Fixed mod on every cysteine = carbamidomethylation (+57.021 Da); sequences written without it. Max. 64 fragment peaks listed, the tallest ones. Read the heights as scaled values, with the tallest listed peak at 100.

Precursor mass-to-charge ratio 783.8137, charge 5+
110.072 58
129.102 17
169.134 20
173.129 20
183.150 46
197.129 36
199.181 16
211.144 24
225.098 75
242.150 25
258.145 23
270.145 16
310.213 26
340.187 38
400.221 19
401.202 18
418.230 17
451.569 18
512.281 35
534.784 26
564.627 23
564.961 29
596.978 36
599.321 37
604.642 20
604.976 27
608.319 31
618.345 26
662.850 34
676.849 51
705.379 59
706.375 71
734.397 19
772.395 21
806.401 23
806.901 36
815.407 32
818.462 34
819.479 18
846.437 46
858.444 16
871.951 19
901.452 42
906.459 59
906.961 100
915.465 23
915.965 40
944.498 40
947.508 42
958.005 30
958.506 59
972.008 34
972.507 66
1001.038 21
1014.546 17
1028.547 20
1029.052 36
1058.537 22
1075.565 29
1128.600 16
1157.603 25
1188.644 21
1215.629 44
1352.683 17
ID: SHFDGIRALAFHPIEPVLITASEDHTLKMWNLQK (confidence 90%)
Molecular formula: C179H276N48O49S | Calculated mass: 3914.0301 Da | Precursor error: +0.5 ppm | Explained intensity: 38% | Species: Homo sapiens | Measured neutral mass: 3914.032 Da | Order not shown by the fragments: S1-H2, F3-A10, P13-E15, T20-A21, S22-L27, K28-K34
Labelled peaks: {"110.072": "H immonium", "129.102": "y1-H2O", "225.098": "b2", "258.145": "y2-NH3", "310.213": "int. PVL", "340.187": "int. PIE", "451.569": "b12 3+", "534.784": "b10 2+", "564.627": "b15 3+", "564.961": "b15 3+ 13C", "596.978": "b16 3+", "608.319": "b11 2+", "676.849": "b12 2+", "806.401": "y13-H2O 2+", "806.901": "y13-NH3 2+", "815.407": "y13 2+", "846.437": "b15 2+", "901.452": "y15 2+", "944.498": "b17 2+", "947.508": "y7", "1001.038": "b18 2+", "1215.629": "b11", "1352.683": "b12"}

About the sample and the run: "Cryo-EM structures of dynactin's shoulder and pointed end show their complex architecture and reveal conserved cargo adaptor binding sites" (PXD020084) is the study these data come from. Sample origin: Homo sapiens. Structural study of the dynactin complex combining cryo-EM with crosslinking mass spectrometry to build models of the shoulder and pointed end. Purified dynactin was crosslinked with BS3, digested, and crosslinked peptides were enriched by strong cation exchange and size exclusion chromatography fractionation before LC-MS/MS; crosslinks support subunit assignment. The sample: run type: fraction series; material: purified dynactin complex from brain; treatment: BS3 crosslinking; dose: 1.5 mM BS3; time: 2 hours crosslinking at 4 °C; extract: strong cation exchange crosslink enrichment; fraction: SCX fractions 24-27. Enzyme: trypsin. Instrument for these spectra: Orbitrap Fusion Lumos.